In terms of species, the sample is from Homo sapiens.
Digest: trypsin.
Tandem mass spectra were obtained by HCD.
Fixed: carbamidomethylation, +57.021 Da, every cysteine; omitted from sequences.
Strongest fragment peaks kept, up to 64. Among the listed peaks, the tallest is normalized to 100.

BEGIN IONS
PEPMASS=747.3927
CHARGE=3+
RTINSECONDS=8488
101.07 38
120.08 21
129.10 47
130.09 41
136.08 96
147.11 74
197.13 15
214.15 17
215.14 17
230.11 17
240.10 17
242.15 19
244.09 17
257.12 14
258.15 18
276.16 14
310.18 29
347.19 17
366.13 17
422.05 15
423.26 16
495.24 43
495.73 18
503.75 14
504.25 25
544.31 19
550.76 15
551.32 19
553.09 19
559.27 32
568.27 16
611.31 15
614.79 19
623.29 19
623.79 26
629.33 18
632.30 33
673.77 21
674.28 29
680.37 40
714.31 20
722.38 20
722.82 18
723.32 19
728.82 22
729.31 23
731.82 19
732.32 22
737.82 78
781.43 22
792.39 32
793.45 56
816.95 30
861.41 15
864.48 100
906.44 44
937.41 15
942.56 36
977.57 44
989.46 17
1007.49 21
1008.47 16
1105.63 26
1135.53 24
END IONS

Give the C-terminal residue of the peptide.
Lysine, i.e. K.

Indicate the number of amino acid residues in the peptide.
Length: 18 residues.

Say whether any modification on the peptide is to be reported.
No, nothing to report.

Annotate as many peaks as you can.
y(1) at 147.11; y(2) at 310.18; y(3) at 423.26; y(4) at 551.32; y(5) at 680.37; y(6) at 793.45; y(7) at 864.48; y(8) at 977.57; y(9) at 1105.63; b(5) at 629.33; b(6) at 792.39; b(7) at 906.44; b(8) at 1007.49; b(8)++ at 504.25; b(9) at 1135.53; b(9)++ at 568.27; b(10)++ at 632.30; y(1)-H2O at 129.10; y(1)-NH3 at 130.09; y(9)-H2O++ at 544.31; b(5)-H2O at 611.31; b(8)-H2O at 989.46; b(8)-H2O++ at 495.24; b(8)-NH3++ at 495.73; b(9)-H2O++ at 559.27; b(10)-H2O++ at 623.29; b(10)-NH3++ at 623.79; a(2) at 215.14; internal-QL-CO at 214.15; internal-TQ at 230.11; internal-QL at 242.15; internal-QQ at 257.12; Imm-Q at 101.07; Imm-Y at 136.08

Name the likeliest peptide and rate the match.
#1 ELRETYNTQQLALEQLYK [high, 99%]

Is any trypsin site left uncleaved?
Cleavage did not occur after R3; the total is 1.

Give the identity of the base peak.
The peak at m/z 864.48 is the ion y(7), which here means the last 7 residues (ALEQLYK), charge 1+.